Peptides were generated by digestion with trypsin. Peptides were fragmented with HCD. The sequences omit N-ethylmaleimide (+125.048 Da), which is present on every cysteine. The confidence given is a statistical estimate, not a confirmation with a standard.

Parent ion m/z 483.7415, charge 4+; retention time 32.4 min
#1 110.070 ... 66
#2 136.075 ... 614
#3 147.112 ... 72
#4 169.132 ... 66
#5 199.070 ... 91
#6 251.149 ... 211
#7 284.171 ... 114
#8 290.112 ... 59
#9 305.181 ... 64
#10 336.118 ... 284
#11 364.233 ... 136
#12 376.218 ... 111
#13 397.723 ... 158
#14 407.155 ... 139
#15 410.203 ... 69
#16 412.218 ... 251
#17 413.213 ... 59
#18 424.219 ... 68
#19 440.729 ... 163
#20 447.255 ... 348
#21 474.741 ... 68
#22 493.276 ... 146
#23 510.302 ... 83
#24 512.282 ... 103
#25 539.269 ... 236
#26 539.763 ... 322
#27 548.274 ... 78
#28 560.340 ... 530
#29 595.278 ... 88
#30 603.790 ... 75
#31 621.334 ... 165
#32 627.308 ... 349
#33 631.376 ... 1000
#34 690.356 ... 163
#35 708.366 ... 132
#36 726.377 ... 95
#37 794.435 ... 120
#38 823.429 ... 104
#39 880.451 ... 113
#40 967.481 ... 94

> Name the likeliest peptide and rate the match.
IHLEQSEQSGPVDVEHK (0.99)

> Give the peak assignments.
| m/z | ion |
|---|---|
| 627.308 | y5 |
| 539.763 | y10-NH3²⁺ |
| 412.218 | y7²⁺ |
| 539.269 | y10-H2O²⁺ |
| 251.149 | b2 |
| 621.334 | b5 |
| 440.729 | y8²⁺ |
| 690.356 | b6-H2O |
| 493.276 | b4 |
| 364.233 | b3 |
| 708.366 | b6 |
| 284.171 | y2 |
| 880.451 | y8 |
| 823.429 | y7 |
| 512.282 | y4 |
| 726.377 | y6 |
| 967.481 | y9 |
| 595.278 | b11-NH3²⁺ |
| 548.274 | y10²⁺ |
| 603.790 | b11²⁺ |
| 147.112 | y1 |
| 410.203 | b7-H2O²⁺ |
| 110.070 | immonium H |
| 413.213 | y3 |
Likely also present: DGYALAAGTK [z=2] - y3 305.181, b3 336.118, y4 376.218, b4 407.155, y5 447.255, y6 560.340, y7 631.376, y8 794.435